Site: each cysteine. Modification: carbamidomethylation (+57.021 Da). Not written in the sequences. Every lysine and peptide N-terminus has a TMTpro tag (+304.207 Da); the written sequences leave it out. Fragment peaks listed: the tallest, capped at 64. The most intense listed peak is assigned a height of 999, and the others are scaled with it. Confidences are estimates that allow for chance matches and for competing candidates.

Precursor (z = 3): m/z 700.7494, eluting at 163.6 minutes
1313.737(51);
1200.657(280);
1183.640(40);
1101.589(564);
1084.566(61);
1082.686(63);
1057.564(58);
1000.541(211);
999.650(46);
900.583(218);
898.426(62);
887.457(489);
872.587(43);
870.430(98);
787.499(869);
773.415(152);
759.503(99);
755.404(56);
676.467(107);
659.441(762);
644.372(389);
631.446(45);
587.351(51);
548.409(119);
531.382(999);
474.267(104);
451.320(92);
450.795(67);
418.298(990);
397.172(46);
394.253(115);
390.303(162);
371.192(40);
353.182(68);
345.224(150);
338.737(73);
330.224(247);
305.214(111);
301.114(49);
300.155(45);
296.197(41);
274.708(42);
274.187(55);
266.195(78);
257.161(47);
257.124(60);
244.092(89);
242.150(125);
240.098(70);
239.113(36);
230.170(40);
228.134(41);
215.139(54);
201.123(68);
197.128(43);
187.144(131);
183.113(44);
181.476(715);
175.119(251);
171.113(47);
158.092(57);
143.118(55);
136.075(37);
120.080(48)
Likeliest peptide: ILQQLVTLNEGIEAVR
Estimated confidence: 0.99
Other possibilities: none found
PTMs: only the fixed ones
Molecular formula: C87[13C]7H163N23[15N]2O28
Calculated mass: 2099.2275 Da
Error: -0.5 ppm
Bonds covered: 15 of 15
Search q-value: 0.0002
Precursor neutral mass: 2099.226 Da
Interpreted peaks:
1313.737(51) [y12];
1200.657(280) [y11];
1183.640(40) [y11-NH3];
1101.589(564) [y10];
1084.566(61) [y10-NH3];
1082.686(63) [b7-H2O];
1057.564(58) [?];
1000.541(211) [y9];
999.650(46) [b6];
900.583(218) [b5];
898.426(62) [?];
887.457(489) [y8];
872.587(43) [a5];
870.430(98) [y8-NH3];
787.499(869) [b4];
773.415(152) [y7];
759.503(99) [a4];
755.404(56) [y7-H2O];
676.467(107) [?];
659.441(762) [b3];
644.372(389) [y6];
631.446(45) [a3];
587.351(51) [y5];
548.409(119) [?];
531.382(999) [b2];
474.267(104) [y4];
451.320(92) [?];
450.795(67) [?];
418.298(990) [b1];
397.172(46) [?];
394.253(115) [?];
390.303(162) [a1];
371.192(40) [internal GIEA];
353.182(68) [?];
345.224(150) [y3];
338.737(73) [?];
330.224(247) [?];
305.214(111) [whole tag];
301.114(49) [internal NEG];
300.155(45) [internal EGI];
296.197(41) [?];
274.708(42) [?];
274.187(55) [y2];
266.195(78) [?];
257.161(47) [y2-NH3];
257.124(60) [internal QQ];
244.092(89) [internal NE];
242.150(125) [internal LQ];
240.098(70) [?];
239.113(36) [?];
230.170(40) [?];
228.134(41) [internal LN];
215.139(54) [internal TL];
201.123(68) [internal VT];
197.128(43) [internal TL-H2O];
187.144(131) [internal TL-CO];
183.113(44) [internal VT-H2O];
181.476(715) [?];
175.119(251) [y1];
171.113(47) [internal GI];
158.092(57) [y1-NH3];
143.118(55) [internal GI-CO];
136.075(37) [?];
120.080(48) [?]

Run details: Organisms in this study: Homo sapiens and Mus musculus. The sample: run type: fraction series; material: hippocampus; tmt channels: wild type and Crbn knockout mice (4 each); fraction: 4. Protein digestion was performed with trypsin. Peptides were fragmented with HCD and the spectra were recorded on Orbitrap Eclipse.